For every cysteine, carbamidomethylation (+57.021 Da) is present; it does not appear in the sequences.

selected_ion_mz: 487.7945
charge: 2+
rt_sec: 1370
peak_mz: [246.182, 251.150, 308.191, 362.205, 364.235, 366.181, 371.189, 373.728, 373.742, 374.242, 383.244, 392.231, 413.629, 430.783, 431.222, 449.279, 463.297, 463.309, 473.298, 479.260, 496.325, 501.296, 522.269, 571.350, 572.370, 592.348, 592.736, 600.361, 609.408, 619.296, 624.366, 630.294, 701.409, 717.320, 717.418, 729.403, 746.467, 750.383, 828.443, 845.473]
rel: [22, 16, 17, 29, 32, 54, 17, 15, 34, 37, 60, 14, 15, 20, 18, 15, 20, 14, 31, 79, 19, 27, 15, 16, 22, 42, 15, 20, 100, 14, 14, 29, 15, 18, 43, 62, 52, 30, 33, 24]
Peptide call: DLHIIHVK, very strong, 99%
Chemical formula: C45H75N13O11
Calculated monoisotopic mass: 973.5709 Da
Precursor error: +3.6 ppm
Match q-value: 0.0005
Measured neutral mass: 973.574 Da
Residues the ladder does not order: D1-L2, V7-K8
What each peak is:
246.182,y2
251.150,int LH
364.235,int LHI
366.181,b3
373.742,y6^2+
383.244,y3
479.260,b4
496.325,y4
501.296,int HIIH
592.348,b5
609.408,y5
701.409,a6
729.403,b6
746.467,y6

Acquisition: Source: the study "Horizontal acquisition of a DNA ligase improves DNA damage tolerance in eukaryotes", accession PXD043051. The specimen is from Adineta vaga. Conditions of this sample: material: whole animal soluble protein extract. Proteolysis was carried out with trypsin. Mass spectrometer used: timsTOF Pro.